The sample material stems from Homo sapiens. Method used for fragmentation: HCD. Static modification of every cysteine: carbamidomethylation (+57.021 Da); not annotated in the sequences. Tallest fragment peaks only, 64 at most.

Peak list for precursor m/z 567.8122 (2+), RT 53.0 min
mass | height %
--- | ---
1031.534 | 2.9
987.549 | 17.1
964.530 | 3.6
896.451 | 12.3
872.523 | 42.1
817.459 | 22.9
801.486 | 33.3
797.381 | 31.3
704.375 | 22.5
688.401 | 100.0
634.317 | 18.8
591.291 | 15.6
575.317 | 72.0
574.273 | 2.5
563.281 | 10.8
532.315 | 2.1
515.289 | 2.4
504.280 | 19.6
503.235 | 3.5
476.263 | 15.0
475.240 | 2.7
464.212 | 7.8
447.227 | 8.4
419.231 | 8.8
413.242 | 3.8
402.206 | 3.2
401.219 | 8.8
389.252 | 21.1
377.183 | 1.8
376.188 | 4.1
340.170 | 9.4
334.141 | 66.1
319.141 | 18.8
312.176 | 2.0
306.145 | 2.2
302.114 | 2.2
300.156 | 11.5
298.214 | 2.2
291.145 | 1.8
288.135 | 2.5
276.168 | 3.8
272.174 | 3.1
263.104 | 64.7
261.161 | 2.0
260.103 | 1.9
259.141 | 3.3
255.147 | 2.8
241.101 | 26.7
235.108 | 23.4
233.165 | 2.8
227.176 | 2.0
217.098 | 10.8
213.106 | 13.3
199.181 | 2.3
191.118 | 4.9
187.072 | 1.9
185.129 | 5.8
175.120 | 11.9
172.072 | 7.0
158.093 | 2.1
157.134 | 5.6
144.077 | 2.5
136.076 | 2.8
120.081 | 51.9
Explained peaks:
* 120.08 = Imm-F
* 157.13 = int(AL-CO)
* 158.09 = y1-NH3
* 175.12 = y1
* 185.13 = int(AL)
* 187.07 = int(DA)
* 199.18 = int(LL-CO)
* 227.18 = int(LL)
* 235.11 = a2
* 259.14 = y2-NH3
* 263.10 = b2
* 276.17 = y2
* 298.21 = int(ALL)
* 300.16 = int(DAL)
* 306.15 = a3
* 334.14 = b3
* 389.25 = y3
* 413.24 = int(DALL)
* 419.23 = a4
* 447.23 = b4
* 504.28 = y4
* 575.32 = y5
* 688.40 = y6
* 801.49 = y7
* 872.52 = y8
* 987.55 = y9
Rank 1: FDALLADLTR (near certain, 99%)
Mods: none
Matched intensity: 65%
Protein match: Neuronal migration protein doublecortin (DCX, O43602)
Position in protein: 80-89
Organism: Homo sapiens
Residues whose order the peaks leave open: none